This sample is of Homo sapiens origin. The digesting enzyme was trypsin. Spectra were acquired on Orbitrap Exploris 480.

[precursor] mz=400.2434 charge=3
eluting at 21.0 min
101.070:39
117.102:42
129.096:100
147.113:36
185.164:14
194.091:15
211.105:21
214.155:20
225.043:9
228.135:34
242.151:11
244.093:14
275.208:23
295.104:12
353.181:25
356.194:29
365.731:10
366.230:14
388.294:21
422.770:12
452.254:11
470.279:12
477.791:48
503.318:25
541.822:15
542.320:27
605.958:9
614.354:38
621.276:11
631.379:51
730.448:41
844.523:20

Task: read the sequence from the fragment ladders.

For the precursor at m/z 400.2434 in charge state 3+, the neutral mass is 1197.708 Da.

From a start of water plus a proton (19.018), the y ions read from the C-terminal end:
y1 147.113: +128.095 = K
y2 275.208: +128.095 = K
y3 388.294: +113.086 = L/I
y4 503.318: +115.024 = D
y5 631.379: +128.061 = Q
y6 730.448: +99.069 = V
Remaining mass between the last y ion and MH+: 468.27 = an unassigned stretch

In the b series, reading runs from the N-terminus and begins at a proton (1.007):
b2 228.135: +227.128 = a mass that would fit A + R, or L/I + N, or Q + V
b3 356.194: +128.059 = Q

b 356.194 plus y 730.448 differs from the neutral mass plus two protons by 113.08 = L/I

Partial sequence: <gap 227.128>QLVQDLKK. Any L could be I.

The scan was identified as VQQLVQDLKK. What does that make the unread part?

VQ weighs 227.127, for the gap of 227.128.
The peptide's calculated mass is 1197.708 Da.

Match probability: 99%
Peak assignments:
mz,ion
631.379,y5
477.791,y8-NH3²⁺
730.448,y6
101.070,immonium Q
614.354,y5-NH3
147.113,y1
228.135,b2
356.194,b3
503.318,y4
275.208,y2
388.294,y3
211.105,b2-NH3
214.155,int. QL-CO
541.822,y9-NH3²⁺
244.093,int. QD
242.151,int. QL
452.254,b4-NH3
365.731,y6²⁺